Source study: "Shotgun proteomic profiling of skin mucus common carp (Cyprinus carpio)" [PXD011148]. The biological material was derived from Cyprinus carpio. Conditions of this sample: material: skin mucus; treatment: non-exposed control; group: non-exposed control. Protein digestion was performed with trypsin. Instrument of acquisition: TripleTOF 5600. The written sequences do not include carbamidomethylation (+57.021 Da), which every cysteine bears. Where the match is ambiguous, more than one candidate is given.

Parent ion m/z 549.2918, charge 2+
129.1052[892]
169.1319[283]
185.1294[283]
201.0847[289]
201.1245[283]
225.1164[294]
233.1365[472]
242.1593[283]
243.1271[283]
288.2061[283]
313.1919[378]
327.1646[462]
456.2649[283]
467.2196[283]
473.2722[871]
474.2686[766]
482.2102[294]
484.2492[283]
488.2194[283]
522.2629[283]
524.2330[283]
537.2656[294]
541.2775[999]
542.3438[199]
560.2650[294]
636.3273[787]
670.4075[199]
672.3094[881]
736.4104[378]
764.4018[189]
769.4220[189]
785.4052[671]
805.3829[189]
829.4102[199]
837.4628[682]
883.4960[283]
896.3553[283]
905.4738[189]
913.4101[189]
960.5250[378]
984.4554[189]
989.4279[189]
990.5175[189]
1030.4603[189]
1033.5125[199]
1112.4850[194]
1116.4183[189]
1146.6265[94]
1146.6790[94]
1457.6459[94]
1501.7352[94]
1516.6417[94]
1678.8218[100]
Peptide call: IAQIMGPPDR (0.99)
Precursor mass error: -0.8 ppm
Share of listed intensity explained: 23%
Bonds covered: 5 of 9
Residues whose order the peaks leave open: I1-A2, P7-R10
Annotated peaks: 185.1294 is b2, 313.1919 is b3, 467.2196 is y4-NH3, 484.2492 is y4, 541.2775 is y5, 672.3094 is y6, 785.4052 is y7, 905.4738 is b9-H2O